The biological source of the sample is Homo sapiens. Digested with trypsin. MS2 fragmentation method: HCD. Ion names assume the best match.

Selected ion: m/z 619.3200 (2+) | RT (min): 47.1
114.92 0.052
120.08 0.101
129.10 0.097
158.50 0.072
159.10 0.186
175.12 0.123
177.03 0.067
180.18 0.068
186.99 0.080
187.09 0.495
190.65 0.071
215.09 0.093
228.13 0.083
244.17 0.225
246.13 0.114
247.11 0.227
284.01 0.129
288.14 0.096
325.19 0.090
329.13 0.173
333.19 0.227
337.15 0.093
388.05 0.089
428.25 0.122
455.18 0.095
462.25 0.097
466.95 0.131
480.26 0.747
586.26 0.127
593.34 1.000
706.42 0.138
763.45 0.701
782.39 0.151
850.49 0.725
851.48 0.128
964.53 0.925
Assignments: 175.12 -> y1, 333.19 -> y3, 480.26 -> y4, 593.34 -> y5, 706.42 -> y6, 763.45 -> y7, 850.49 -> y8, 964.53 -> y9, 462.25 -> y4-H2O, 246.13 -> a2, 228.13 -> int(LN), 120.08 -> Imm-F
Proposed peptide: C[Carbamidomethyl]LNSGLLFASR (prob. 0.90)
Modifications: carbamidomethylation on C1
Molecular formula: C53H88N16O16S
Calculated mass: 1236.6285 Da
Error: -2.5 ppm
Intensity explained: 61%
Cleavages seen: 8 of 10
Protein's organism: Homo sapiens
Precursor neutral mass: 1236.625 Da
Residues whose order the peaks leave open: C1-L2, A9-S10